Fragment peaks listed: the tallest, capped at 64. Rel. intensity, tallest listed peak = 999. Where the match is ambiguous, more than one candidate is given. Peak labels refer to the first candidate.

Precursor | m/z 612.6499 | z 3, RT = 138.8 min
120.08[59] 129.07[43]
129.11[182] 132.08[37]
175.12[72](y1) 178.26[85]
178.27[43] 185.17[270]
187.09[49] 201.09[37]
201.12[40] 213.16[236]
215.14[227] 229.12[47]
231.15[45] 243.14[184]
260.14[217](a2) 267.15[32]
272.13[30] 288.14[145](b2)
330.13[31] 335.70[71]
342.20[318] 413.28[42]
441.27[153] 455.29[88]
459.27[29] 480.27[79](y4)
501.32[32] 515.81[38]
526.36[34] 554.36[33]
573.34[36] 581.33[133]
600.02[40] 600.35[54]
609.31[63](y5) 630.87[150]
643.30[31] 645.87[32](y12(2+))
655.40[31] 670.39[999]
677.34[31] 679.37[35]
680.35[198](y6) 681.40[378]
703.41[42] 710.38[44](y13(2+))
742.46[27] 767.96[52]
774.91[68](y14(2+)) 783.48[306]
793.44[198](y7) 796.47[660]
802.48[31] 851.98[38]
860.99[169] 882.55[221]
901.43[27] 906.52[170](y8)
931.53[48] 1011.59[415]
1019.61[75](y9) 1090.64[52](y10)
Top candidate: TWEEAEALLIAEHPAR (confidence 99%)
Chemical formula: C82H126N22O26 | Precursor mass error: +3.5 ppm | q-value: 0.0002 | Source protein: Probable hydrolase protein (RHE_CH00996, Q2KBH9) | Position in protein: 56-71

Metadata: Taxon: Rhizobium etli CFN 42. Experimental condition: strain: CFN42; material: bacteroids from root nodules; setting: symbiosis with Phaseolus vulgaris; time: 18 days post-inoculation. The digesting enzyme was trypsin. The fragmentation method was HCD, and the measurements were made on LTQ.